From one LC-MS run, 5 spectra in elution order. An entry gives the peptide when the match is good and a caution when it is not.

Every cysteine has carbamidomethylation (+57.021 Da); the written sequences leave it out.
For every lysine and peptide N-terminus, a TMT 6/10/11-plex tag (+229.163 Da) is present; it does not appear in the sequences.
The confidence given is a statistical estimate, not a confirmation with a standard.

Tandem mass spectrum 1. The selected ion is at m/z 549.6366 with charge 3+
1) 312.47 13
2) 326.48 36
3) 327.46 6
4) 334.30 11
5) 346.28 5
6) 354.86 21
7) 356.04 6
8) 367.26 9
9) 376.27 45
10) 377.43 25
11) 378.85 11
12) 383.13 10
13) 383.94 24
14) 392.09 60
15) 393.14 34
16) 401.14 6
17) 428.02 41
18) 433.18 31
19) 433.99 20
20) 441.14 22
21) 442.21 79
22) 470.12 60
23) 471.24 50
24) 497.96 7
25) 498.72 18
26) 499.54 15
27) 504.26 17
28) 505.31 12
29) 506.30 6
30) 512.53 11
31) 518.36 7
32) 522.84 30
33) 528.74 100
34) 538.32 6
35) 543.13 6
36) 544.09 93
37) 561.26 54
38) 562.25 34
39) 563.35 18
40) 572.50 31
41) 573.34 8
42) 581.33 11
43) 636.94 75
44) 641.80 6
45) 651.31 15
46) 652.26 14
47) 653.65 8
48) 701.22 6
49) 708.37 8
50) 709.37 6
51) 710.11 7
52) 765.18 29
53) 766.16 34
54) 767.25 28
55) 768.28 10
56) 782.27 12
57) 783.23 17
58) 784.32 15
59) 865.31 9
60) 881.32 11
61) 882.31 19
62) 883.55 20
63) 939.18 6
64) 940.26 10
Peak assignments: [(376.27, "y1 +K"), (498.72, "y6++")]
Peptide: FM[+15.9949]QEVYLDK
Match probability: 0.40

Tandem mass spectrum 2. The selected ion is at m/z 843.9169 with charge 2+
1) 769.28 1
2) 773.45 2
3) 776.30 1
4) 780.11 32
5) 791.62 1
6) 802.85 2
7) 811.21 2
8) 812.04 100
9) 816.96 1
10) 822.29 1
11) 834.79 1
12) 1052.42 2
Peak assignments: nothing assigned
Peptide: GEM[+15.9949]QYM[+15.9949]YFK
Match probability: 0.60

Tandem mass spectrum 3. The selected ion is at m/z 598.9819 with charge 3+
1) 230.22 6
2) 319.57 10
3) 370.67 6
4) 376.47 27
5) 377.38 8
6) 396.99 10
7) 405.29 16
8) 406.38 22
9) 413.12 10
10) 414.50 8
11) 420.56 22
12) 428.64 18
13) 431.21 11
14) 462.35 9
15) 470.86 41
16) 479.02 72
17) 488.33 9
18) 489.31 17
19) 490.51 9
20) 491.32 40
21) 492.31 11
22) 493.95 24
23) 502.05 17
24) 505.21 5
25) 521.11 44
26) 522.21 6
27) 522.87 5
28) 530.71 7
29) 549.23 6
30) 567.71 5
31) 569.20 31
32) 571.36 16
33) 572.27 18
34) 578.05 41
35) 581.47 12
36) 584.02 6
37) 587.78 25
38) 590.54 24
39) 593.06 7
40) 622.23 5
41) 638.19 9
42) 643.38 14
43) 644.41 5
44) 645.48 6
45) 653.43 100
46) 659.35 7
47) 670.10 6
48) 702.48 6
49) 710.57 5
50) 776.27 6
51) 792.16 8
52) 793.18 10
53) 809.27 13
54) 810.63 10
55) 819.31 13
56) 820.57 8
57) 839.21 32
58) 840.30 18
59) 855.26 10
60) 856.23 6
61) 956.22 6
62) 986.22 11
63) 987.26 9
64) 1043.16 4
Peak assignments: [(376.47, "y1 +K"), (491.32, "y2 +D"), (638.19, "y3 +M[+15.9949]"), (809.27, "y5 +GN"), (405.29, "y5++"), (479.02, "y6++ +F"), (489.31, "b2 +MQ"), (643.38, "b4 +PG"), (420.56, "b6++ +PV"), (493.95, "b7++ +F"), (710.57, "b11++"), (593.06, "precursor-H2O+++"), (377.38, "y1 isotope"), (492.31, "y2 isotope"), (644.41, "b4 isotope")]
Peptide: MQPGPVFGNM[+15.9949]DK
Match probability: 0.99
Elemental formula: C73[13C]8H129N17[15N]2O22S2
Monoisotopic mass: 1793.9210 Da
Bond coverage: 7 of 11
Order taken from the database: M1-Q2, P3-G4, P5-V6, G8-N9

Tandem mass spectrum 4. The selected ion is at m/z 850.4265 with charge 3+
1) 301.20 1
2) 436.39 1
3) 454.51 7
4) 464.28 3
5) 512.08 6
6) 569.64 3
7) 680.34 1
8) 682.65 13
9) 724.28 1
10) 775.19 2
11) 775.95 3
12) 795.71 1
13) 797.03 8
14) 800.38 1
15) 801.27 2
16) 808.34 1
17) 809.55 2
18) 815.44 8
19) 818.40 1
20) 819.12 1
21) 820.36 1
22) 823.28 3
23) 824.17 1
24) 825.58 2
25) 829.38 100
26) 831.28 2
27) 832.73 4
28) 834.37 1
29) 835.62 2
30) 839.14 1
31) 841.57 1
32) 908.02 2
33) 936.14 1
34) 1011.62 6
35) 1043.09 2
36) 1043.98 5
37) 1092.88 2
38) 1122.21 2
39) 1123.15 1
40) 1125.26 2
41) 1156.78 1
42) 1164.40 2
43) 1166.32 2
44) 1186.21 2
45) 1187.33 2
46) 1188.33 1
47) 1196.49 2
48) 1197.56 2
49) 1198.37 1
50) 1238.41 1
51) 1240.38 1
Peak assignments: [(454.51, "y5++"), (512.08, "y6++ +D"), (569.64, "y7++ +D"), (682.65, "y9++ +PE"), (1043.98, "y15++"), (1125.26, "y16++ +Y"), (464.28, "b2 +AY")]
Peptide: AYPYM[+15.9949]EGEPEDDVYLKR
Match probability: 0.99
Elemental formula: C109[13C]8H175N23[15N]2O36S
Monoisotopic mass: 2548.2561 Da
Bond coverage: 6 of 16
Order taken from the database: P3-E8, P9-E10, V13-R17

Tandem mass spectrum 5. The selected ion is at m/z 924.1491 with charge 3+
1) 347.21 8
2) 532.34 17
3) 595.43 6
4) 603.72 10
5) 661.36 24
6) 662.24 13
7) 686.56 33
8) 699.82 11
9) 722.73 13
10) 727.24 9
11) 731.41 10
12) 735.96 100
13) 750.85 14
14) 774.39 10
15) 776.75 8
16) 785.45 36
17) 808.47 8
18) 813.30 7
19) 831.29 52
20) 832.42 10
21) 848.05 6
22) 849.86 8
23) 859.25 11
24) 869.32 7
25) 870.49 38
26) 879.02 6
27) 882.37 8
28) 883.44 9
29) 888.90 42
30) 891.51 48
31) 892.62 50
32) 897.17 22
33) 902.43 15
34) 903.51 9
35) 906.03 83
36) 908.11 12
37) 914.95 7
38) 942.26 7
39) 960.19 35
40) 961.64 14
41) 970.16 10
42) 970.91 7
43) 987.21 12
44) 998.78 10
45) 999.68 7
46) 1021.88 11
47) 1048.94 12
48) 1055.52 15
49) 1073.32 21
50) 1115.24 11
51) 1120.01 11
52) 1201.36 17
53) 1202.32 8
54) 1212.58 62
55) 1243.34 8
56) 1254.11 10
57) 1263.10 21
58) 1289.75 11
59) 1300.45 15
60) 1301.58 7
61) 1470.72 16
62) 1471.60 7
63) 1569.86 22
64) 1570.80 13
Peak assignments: [(347.21, "y3 +TAR"), (532.34, "y5 +NA"), (661.36, "y6 +E"), (774.39, "y7 +L"), (831.29, "y8 +G"), (960.19, "y9 +E"), (1073.32, "y10 +L"), (1201.36, "y11 +Q"), (1300.45, "y12 +V"), (892.62, "y16++"), (731.41, "b4"), (859.25, "b5 +Q"), (987.21, "b6 +Q"), (1115.24, "b7 +Q"), (1243.34, "b8 +Q"), (686.56, "b9++ +Q"), (1470.72, "b10 +V"), (735.96, "b10++"), (1569.86, "b11 +V"), (785.45, "b11++"), (849.86, "b12++ +Q"), (906.03, "b13++ +L"), (970.91, "b14++ +E"), (998.78, "b15++ +G"), (1120.01, "b17++ +LE"), (1212.58, "b19++ +NA"), (1263.10, "b20++ +T"), (813.30, "y8-H2O"), (942.26, "y9-H2O"), (883.44, "y16-H2O++"), (961.64, "b14-H2O++"), (1254.11, "b20-H2O++"), (1289.75, "b21-H2O++"), (1055.52, "b16++ or y10-H2O"), (662.24, "y6 isotope"), (832.42, "y8 isotope"), (1202.32, "y11 isotope"), (1301.58, "y12 isotope"), (1471.60, "b10 isotope"), (1570.80, "b11 isotope")]
Peptide: MELQQQQQQVVQLEGLENATAR
Match probability: 0.99
Elemental formula: C113[13C]4H197N34[15N]O40S
Monoisotopic mass: 2769.4282 Da
Bond coverage: 16 of 21
Order taken from the database: M1-Q4, N18-A19, A21-R22

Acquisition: Species sampled: Homo sapiens. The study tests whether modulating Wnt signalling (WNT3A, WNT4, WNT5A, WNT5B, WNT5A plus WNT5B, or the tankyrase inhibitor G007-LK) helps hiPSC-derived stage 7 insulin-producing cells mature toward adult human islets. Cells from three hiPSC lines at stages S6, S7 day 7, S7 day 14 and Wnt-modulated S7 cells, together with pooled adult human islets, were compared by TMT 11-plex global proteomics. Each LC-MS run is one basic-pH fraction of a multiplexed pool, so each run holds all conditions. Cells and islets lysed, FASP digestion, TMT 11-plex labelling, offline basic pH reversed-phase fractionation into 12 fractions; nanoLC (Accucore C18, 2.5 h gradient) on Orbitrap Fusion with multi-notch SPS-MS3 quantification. Sample details: run type: fraction series; material: hiPSC-derived pancreatic endocrine cells and adult pancreatic islets (mixed in TMT pool); extract: basic pH reversed-phase peptide fraction. Protein cleavage by trypsin. Spectra were acquired by CID fragmentation; the instrument was Orbitrap Fusion. The fragment scans are low resolution (about ±0.5 m/z).